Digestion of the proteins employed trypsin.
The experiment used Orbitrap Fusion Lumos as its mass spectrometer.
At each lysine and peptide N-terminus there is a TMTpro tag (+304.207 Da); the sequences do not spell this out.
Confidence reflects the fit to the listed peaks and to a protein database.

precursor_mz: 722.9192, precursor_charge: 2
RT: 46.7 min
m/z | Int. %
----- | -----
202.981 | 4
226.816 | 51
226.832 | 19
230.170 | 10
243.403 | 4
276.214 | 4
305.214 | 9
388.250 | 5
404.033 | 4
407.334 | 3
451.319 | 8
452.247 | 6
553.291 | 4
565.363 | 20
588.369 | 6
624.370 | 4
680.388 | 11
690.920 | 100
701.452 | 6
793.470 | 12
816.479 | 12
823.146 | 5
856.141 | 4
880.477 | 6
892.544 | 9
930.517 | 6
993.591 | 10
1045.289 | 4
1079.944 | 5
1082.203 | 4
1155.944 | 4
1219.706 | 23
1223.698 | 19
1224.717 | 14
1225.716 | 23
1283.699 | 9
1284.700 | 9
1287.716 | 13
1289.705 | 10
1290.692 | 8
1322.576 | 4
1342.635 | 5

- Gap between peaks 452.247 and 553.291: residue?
  The two peaks differ by 101.044; this matches threonine (T), residue mass 101.048.

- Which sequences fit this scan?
  1. M(ox)TVIDNK (prob. 99%)

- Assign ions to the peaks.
  p-CH4SO^2 690.920
y2 565.363
y4 793.470
b5-CH4SO 816.479
y3 680.388
y6 993.591
whole tag 305.214
y5 892.544
y1 451.319
b3-CH4SO 588.369
b6-CH4SO 930.517
b5 880.477
b4-CH4SO 701.452
b1 452.247
b2 553.291
a3 624.370

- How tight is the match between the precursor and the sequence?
  Calculation gives m/z 722.9199, hence an error of -1.0 ppm.